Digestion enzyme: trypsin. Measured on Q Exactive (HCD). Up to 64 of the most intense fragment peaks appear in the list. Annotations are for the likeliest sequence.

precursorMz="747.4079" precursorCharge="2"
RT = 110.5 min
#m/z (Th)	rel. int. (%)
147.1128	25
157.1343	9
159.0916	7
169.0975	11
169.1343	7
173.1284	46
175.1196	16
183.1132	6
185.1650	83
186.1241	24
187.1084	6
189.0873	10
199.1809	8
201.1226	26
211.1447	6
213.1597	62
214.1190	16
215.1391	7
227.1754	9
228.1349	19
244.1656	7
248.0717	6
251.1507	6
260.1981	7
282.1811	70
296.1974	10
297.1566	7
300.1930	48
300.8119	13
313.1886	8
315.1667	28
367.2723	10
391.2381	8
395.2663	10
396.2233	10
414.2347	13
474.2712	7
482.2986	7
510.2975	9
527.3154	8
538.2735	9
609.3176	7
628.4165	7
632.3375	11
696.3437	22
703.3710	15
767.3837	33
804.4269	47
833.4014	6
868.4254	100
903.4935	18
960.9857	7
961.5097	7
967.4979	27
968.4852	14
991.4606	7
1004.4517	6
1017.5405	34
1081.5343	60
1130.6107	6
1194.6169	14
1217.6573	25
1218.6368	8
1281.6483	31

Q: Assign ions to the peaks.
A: y1 at 147.1128 | y2 at 260.1981 | y3 at 391.2381 | y4 at 538.2735 | y5 at 609.3176 | y6 at 696.3437 | y7 at 767.3837 | y8 at 868.4254 | y9 at 967.4979 | y10 at 1081.5343 | y11 at 1194.6169 | y12 at 1281.6483 | b2 at 213.1597 | b3 at 300.1930 | b5 at 527.3154 | y8-CH4SO at 804.4269 | y9-CH4SO at 903.4935 | y10-CH4SO at 1017.5405 | y12-CH4SO at 1217.6573 | y12-H2O^2 at 632.3375 | b3-H2O at 282.1811 | b4-H2O at 395.2663 | b5-NH3 at 510.2975 | a2 at 185.1650 | LS-CO internal at 173.1284 | LS-H2O internal at 183.1132 | NV-CO internal at 186.1241 | LS internal at 201.1226 | NV internal at 214.1190 | IN internal at 228.1349 | SIN-H2O internal at 297.1566 | SIN internal at 315.1667 | SINV internal at 414.2347

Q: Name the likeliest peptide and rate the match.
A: VLSINVTASAM[Oxidation]MIK (prob. 90%); else VLSINVTASAMM[Oxidation]IK (prob. 5%)

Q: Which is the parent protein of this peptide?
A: Dehydrogenase/reductase SDR family member 4 (Dhrs4, Q8VID1), residues 138 to 151.

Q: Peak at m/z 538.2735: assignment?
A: m/z 538.2735 is labelled y4, which refers to the last 4 residues (MMIK), charge 1+.